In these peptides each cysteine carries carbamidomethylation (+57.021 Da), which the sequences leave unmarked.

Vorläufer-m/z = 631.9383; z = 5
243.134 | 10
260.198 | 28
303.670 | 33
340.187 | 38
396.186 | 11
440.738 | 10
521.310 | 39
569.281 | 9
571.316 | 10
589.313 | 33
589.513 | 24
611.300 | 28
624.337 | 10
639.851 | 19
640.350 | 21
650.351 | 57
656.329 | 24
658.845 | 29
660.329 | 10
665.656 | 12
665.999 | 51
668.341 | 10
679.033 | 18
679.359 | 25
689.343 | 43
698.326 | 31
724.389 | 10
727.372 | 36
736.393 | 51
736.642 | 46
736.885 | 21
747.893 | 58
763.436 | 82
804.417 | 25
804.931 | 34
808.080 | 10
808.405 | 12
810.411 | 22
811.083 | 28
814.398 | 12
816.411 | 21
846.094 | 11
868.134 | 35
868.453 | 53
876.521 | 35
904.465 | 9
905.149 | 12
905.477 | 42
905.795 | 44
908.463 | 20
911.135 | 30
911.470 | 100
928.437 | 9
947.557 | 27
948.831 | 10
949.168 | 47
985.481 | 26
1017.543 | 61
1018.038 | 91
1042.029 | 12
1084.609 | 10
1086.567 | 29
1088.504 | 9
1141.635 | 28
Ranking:
1. TLPIEGVQFHPESILSEHGHALLENFLK | near certain, 99%
Mods: none | Chemical formula: C145H223N37O42 | Precursor error: +3.2 ppm | Share of listed intensity explained: 38% | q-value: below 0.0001
Marked peaks:
1018.04,y_18²⁺ 13C
763.44,y_6
1017.54,y_18²⁺
747.89,y_13²⁺
650.35,y_5
521.31,y_4
340.19,int. PIE
876.52,y_7
868.13,y_23³⁺
911.14,y_24³⁺
1141.64,y_10
260.20,y_2
947.56,y_8
640.35,y_11²⁺ 13C
639.85,y_11²⁺
948.83,y_25³⁺
624.34,int. PIEGVQ
571.32,y_10²⁺
1084.61,y_9
724.39,y_19³⁺

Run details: Organism: Burkholderia sp. H5.7(2011). Cell pellets lysed in SDS buffer with freeze-thaw and bead beating; SDS-PAGE lanes cut into four sections, in-gel trypsin digestion; nanoLC C18 60 min gradient, Q Exactive HF data-dependent MS/MS; three technical replicates. Protein cleavage by trypsin.